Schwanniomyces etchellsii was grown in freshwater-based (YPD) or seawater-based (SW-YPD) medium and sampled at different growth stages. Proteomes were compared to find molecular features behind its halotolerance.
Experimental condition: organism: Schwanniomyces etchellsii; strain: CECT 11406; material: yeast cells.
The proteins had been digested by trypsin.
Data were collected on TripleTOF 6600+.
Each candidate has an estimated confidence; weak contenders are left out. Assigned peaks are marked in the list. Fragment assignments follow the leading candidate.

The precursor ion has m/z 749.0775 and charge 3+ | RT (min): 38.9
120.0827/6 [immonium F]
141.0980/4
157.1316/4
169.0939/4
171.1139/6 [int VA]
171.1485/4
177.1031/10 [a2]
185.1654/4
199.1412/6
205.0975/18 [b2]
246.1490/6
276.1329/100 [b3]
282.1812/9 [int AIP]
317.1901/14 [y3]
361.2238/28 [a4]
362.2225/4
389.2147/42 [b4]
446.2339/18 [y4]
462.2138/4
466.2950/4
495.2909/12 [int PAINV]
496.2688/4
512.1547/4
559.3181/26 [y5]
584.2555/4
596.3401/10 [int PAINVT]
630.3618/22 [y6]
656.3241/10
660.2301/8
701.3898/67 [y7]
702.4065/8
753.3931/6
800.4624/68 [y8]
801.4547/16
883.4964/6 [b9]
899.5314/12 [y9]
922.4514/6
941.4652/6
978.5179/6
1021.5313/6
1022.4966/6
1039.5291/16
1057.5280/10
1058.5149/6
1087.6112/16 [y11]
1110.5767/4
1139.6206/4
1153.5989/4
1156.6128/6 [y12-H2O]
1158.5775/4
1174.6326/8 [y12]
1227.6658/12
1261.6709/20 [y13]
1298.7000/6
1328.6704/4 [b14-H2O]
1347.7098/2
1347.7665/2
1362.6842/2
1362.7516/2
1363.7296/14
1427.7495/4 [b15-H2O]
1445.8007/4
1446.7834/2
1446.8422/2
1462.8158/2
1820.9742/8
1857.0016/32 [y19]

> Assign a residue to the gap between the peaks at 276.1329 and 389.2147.
A difference of 113.0818 is observed; it matches leucine or isoleucine (L/I), residue mass 113.0841.

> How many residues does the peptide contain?
23 amino acid residues.

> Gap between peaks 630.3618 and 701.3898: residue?
Here the gap is 71.0280, a match for alanine (A) with its residue mass of 71.0371.

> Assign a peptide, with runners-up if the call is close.
GFAIPAINVTSSSTVVAALEAAR (99%)

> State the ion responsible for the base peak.
The ion at m/z 276.1329 is b3, corresponding to the first 3 residues (GFA), charge 1+.

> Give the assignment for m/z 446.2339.
The peak at m/z 446.2339 belongs to y4, i.e. the last 4 residues (EAAR), charge 1+.

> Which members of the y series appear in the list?
y3, y4, y5, y6, y7, y8, y9, y11, y12, y13 and y19.

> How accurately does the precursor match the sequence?
The m/z calculates to 749.0777, so the error is -0.3 ppm.